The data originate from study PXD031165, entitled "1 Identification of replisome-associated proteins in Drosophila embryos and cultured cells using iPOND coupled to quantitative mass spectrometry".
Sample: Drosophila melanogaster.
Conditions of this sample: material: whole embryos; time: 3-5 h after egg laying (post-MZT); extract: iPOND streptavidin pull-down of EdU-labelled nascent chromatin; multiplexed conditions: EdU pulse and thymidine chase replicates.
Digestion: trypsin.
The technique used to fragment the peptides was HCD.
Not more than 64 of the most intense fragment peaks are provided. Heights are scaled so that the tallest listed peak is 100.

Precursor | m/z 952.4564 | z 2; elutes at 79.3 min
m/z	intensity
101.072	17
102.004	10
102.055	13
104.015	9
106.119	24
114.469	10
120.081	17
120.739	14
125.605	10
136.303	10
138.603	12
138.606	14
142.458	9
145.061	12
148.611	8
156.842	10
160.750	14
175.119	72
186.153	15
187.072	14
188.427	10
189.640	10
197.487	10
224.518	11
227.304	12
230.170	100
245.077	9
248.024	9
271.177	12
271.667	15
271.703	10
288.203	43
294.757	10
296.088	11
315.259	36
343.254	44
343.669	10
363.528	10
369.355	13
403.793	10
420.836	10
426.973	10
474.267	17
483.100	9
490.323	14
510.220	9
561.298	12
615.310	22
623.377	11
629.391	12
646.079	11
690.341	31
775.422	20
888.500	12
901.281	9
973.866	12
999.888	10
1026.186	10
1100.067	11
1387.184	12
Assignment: [TMT6plex]-LFSM[Oxidation]DLM[Oxidation]DESGEIR [firm]
Chemical formula: C77[13C]4H131N18[15N]O29S2
Precursor mass error: +4.0 ppm
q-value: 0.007
Protein: Replication protein A 70 kDa DNA-binding subunit (RPA1, Q24492)
Protein positions: 203-216
Taxon: Drosophila melanogaster
Order not shown by the fragments: S3-D8, G11-E12
Fragment ions: [(175.119, "y1"), (288.203, "y2"), (474.267, "y4"), (561.298, "y5"), (690.341, "y6"), (343.254, "b1"), (490.323, "b2"), (271.177, "y2-NH3"), (775.422, "b5-CH4SO"), (888.500, "b6-CH4SO"), (315.259, "a1"), (102.055, "Imm-E"), (120.081, "Imm-F"), (230.170, "cleaved tag")]